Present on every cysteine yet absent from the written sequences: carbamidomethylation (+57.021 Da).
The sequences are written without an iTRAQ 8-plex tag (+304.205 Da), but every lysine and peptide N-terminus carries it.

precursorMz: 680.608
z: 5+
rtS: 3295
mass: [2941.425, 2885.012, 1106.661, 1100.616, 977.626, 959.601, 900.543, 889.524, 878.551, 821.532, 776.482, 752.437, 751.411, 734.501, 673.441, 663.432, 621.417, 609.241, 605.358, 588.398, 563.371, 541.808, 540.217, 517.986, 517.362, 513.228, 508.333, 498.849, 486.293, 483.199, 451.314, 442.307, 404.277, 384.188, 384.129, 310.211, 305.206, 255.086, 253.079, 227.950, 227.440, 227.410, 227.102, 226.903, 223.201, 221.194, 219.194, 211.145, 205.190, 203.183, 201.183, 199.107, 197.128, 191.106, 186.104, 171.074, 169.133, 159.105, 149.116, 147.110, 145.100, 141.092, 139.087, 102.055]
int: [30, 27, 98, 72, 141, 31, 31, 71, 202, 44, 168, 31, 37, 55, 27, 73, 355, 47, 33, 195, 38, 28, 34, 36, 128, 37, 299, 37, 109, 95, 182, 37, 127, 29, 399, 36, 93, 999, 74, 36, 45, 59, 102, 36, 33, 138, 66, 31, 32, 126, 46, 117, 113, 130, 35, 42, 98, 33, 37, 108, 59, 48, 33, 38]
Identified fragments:
| m/z | ion |
|---|---|
| 102.06 | E immonium |
| 404.28 | b1 |
| 442.31 | y2^2 |
| 451.31 | y1 |
| 498.85 | y3^2 |
| 517.36 | b2 |
| 517.99 | y8^3 |
| 563.37 | y4^2 |
| 588.40 | b3 |
| 663.43 | y6^2 |
| 776.48 | y8^2 |
| 889.52 | y10^2 |
| 900.54 | b6 |
| 1100.62 | b8 |
Ranked matches:
1. VIAPTNAEVLPVLPEPESLELKK (0.99)
Modifications: only the fixed ones
Molecular formula: C135[13C]21H264N35[15N]3O44
Calculated mass: 3398.0204 Da
Intensity explained: 20%
Bond coverage: 12 of 22
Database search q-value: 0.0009
Measured neutral mass: 3398.004 Da
Order not fixed by the main ion series: P4-N6, A7-E8, V9-L13, P14-E15, P16-E17, S18-L19

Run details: The analysed material came from Capra hircus. The sample: strain: Anhui white goat; material: ovary; itraq mix: prepubertal and pubertal ovaries. Proteolysis: trypsin. Instrument used: Q Exactive HF.